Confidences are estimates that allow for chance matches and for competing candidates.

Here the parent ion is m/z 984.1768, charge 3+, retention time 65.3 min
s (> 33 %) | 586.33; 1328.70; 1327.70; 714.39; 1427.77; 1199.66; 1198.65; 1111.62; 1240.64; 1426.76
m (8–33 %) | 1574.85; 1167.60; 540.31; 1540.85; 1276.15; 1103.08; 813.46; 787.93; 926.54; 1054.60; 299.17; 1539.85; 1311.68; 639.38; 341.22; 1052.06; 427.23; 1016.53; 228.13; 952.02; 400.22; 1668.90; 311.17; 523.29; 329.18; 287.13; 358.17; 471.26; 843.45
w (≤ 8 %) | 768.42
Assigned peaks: 1574.85 y14, 787.93 y14^2, 952.02 y17^2 +SLQ, 1016.53 y18^2 +E, 1052.06 y19^2 +A, 1240.64 y22^2 +FET, 1276.15 y23^2 +A, 1311.68 y24^2 +A, 329.18 b3 +LSQ, 400.22 b4 +A, 471.26 b5 +A, 843.45 y15-17^2, 311.17 b3-18, 287.13 internal SQA, 358.17 internal SQAA
Possible peptides:
  LSQAAFETAESLQPTDVGKETPFSLKR [90%]
Calculated monoisotopic mass: 2949.5084 Da | Precursor error: +0.1 ppm | Cleavages seen: 7 of 26 | Stretches of unproven order: L1-Q3, F6-T8, S11-Q13, P14-R27

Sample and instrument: The sample derives from Mus musculus. Sample conditions: material: nuclear extract; extract: GFP-trap immunoprecipitate. Protease: trypsin. Fragment spectra were generated by HCD and measured on Q Exactive HF-X.